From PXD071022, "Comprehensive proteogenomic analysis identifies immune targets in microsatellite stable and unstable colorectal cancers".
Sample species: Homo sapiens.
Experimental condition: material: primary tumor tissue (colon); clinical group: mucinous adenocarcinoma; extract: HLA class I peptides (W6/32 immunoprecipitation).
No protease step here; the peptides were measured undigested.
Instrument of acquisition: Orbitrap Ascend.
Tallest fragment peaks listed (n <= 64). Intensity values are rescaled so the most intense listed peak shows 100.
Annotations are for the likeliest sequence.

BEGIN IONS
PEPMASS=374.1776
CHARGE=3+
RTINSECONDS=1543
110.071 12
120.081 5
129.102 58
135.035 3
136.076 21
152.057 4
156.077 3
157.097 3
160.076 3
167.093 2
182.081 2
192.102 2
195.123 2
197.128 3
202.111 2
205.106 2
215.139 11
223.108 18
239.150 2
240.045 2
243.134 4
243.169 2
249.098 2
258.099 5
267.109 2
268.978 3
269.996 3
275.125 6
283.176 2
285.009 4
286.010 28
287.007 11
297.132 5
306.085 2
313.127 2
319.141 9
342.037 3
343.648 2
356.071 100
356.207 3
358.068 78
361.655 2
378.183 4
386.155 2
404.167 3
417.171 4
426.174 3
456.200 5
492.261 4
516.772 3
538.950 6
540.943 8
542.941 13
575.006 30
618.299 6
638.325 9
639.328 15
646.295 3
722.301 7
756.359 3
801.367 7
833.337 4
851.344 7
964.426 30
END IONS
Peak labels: 110.07 is Imm-H | 129.10 is a2+ | 136.08 is Imm-Y | 157.10 is b2+ | 160.08 is y2++ | 182.08 is y1+ | 297.13 is y4++ | 319.14 is y2+ | 361.66 is y5++ | 386.16 is int. EHH-H2O | 404.17 is int. EHH | 417.17 is y6-H2O++ | 426.17 is y6++ | 456.20 is y3+ | 722.30 is y5+ | 833.34 is y6-H2O+ | 851.34 is y6+ | 964.43 is y7+
First choice: GVLEEHHHY
Chance of being right: 99%
PTMs: none
Elemental formula: C50H69N15O15
Precursor error: +1.1 ppm
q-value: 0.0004
Protein's organism: Homo sapiens
Precursor neutral mass: 1119.511 Da